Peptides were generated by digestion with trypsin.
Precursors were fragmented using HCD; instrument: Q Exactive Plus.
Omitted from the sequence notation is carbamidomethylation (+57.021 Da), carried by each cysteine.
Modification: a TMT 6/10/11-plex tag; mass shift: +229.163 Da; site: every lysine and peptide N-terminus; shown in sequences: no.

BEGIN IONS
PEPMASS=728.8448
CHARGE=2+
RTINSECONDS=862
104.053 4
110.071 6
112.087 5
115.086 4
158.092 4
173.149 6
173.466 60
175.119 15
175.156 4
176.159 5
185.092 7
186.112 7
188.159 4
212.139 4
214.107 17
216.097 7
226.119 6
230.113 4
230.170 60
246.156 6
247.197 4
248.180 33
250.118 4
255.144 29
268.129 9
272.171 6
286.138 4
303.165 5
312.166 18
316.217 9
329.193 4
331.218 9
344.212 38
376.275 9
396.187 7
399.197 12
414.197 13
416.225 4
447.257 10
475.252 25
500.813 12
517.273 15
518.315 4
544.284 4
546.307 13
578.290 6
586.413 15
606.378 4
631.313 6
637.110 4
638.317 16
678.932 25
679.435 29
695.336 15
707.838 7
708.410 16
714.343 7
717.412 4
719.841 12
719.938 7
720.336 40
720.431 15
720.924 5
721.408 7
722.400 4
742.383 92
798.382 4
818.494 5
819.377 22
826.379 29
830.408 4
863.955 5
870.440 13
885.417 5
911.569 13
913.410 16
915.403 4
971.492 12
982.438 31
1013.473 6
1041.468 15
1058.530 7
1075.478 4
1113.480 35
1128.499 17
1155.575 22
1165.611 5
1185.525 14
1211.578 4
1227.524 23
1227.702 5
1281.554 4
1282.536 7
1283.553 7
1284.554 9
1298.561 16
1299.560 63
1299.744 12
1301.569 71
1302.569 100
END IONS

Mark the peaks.
m/z 104.053: immonium M
m/z 112.087: immonium R-NH3
m/z 158.092: y1-NH3
m/z 175.119: y1
m/z 230.170: tag ion
m/z 255.144: y2-NH3
m/z 272.171: y2
m/z 312.166: y3-NH3
m/z 316.217: a1
m/z 329.193: y3
m/z 344.212: b1
m/z 399.197: y4-NH3
m/z 416.225: y4
m/z 447.257: a2
m/z 475.252: b2
m/z 544.284: y5
m/z 631.313: y6
m/z 638.317: b3
m/z 695.336: b4
m/z 719.841: precursor-H2O^2+
m/z 720.336: precursor-NH3^2+
m/z 798.382: a5
m/z 819.377: y8
m/z 826.379: b5
m/z 885.417: a6
m/z 913.410: b6
m/z 982.438: y9
m/z 1013.473: a7
m/z 1041.468: b7
m/z 1113.480: y10
m/z 1128.499: b8
m/z 1185.525: b9

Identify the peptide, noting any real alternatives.
NMYGMSQSGPR
Confidence in the match: 99%

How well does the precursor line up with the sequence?
theoretical_mz=728.8474; error=-3.5 ppm.